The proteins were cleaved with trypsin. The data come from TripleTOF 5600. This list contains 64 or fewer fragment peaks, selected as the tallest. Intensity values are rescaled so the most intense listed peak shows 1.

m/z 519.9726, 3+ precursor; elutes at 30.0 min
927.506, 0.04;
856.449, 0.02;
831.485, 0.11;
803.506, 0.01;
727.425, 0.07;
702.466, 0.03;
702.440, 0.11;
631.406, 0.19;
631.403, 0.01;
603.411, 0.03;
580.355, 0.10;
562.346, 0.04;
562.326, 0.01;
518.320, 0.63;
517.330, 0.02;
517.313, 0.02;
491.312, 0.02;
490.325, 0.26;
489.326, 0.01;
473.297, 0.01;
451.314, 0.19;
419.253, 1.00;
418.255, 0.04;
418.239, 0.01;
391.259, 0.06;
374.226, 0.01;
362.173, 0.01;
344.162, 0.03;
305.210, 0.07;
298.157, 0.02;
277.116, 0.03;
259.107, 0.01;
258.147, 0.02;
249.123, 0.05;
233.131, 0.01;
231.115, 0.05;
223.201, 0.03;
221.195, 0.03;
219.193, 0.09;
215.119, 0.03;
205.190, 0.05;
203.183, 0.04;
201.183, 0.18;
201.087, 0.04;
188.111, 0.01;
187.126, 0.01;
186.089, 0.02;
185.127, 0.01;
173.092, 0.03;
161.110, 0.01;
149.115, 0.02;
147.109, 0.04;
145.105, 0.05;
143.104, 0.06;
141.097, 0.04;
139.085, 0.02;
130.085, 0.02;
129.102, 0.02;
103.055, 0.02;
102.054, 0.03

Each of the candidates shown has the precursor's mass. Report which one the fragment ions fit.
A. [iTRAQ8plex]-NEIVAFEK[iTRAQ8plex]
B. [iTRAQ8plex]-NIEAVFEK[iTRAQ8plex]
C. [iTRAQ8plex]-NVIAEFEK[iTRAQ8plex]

C; [iTRAQ8plex]-NVIAEFEK[iTRAQ8plex]. Matches among the b and y ions: 5 for A, 5 for B and 9 for C.

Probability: 0.99
Labelled peaks: {"451.314": "y1", "580.355": "y2", "727.425": "y3", "927.506": "y5", "419.253": "b1", "518.320": "b2", "631.406": "b3", "702.440": "b4", "831.485": "b5", "562.346": "y2-H2O", "391.259": "a1", "490.325": "a2", "603.411": "a3", "173.092": "int. AE-CO", "185.127": "int. IA", "201.087": "int. AE", "249.123": "int. EF-CO", "259.107": "int. EF-H2O", "277.116": "int. EF", "102.054": "immonium E", "305.210": "whole tag"}